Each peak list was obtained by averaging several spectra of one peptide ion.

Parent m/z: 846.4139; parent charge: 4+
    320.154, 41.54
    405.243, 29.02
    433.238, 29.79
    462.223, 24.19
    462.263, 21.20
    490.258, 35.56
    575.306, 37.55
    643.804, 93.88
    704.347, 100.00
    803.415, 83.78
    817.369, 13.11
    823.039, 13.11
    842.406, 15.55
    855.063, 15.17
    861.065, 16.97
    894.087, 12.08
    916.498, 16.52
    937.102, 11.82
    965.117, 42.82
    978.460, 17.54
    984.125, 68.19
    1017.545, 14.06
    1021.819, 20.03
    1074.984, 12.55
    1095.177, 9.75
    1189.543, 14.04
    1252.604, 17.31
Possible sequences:
- VGYIGPPADFNYDHEHLGTGPQTLVEITEGR, probability 90%
Modified residues: none
Formula: C151H224N40O49
Calculated mass: 3381.6266 Da
Matched intensity: 71%
Backbone bonds with an ion: 10 of 30
Order taken from the database: G2-Y3, P6-Q22, T28-R31
Interpreted peaks: 704.347 is y6 | 803.415 is y7 | 984.125 is y27³⁺ | 965.117 is y26³⁺ | 320.154 is b3 | 575.306 is y5 | 490.258 is b5 | 433.238 is b4 | 405.243 is a4 | 462.223 is y4 | 462.263 is a5 | 1021.819 is y28³⁺ | 916.498 is y8 | 1017.545 is y9 | 823.039 is b23³⁺ | 1095.177 is y30³⁺

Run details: This sample is of Zea mays origin. Method used for fragmentation: CID.